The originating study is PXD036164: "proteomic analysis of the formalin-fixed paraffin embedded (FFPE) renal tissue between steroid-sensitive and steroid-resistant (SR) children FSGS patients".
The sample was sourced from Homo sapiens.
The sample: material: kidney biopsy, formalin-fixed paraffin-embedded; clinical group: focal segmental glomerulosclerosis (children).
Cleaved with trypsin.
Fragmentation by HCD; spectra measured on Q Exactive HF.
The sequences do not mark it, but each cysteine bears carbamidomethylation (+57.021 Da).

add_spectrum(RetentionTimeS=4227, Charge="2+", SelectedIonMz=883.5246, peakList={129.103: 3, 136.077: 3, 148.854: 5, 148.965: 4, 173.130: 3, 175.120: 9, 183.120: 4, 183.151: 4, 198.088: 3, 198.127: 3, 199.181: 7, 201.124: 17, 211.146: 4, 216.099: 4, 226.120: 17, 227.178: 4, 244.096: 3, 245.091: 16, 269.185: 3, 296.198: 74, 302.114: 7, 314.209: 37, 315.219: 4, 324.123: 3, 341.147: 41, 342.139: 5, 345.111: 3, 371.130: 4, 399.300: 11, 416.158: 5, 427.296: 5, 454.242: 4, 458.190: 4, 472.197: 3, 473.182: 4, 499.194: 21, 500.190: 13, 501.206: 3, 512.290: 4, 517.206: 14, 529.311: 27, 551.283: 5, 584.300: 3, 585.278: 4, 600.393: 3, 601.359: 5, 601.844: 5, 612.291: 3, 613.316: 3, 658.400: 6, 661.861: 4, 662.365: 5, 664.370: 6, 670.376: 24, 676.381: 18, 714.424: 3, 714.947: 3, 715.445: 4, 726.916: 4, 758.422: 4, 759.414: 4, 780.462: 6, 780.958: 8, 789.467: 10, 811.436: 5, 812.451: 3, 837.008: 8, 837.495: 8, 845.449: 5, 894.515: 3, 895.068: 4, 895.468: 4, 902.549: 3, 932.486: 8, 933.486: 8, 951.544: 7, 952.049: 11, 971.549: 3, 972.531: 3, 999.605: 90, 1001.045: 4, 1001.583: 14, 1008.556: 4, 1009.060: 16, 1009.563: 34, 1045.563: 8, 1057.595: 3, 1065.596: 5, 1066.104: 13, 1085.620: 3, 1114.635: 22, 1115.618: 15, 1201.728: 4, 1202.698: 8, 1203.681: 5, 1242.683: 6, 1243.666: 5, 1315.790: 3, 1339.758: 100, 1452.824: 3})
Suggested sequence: ISIIPQDPILFPGSLR (prob. 0.99)
Elemental formula: C83H136N20O22
Calculated monoisotopic mass: 1765.0138 Da
Bonds covered: 11 of 15
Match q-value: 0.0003
Protein: ATP-binding cassette sub-family C member 6 (ABCC6, O95255)
Protein positions: 1342-1357
Labelled peaks:
173.130: a2+
175.120: y1+
183.151: internal IP-CO
199.181: internal II-CO
201.124: b2+
211.146: internal IP
216.099: internal QD-CO
226.120: internal PQ
227.178: internal II
244.096: internal QD
296.198: b3-H2O+
314.209: b3+
341.147: internal PQD
399.300: a4+
427.296: b4+
512.290: y5-NH3+
529.311: y5+
551.283: internal PQDPI
661.861: y12-NH3++
662.365: y12-NH3++ iso1
664.370: internal PQDPIL
670.376: y12++
676.381: y6+
726.916: y13++
789.467: y7+
902.549: y8+
999.605: y9+
1114.635: y10+
1242.683: y11+
1339.758: y12+
1452.824: y13+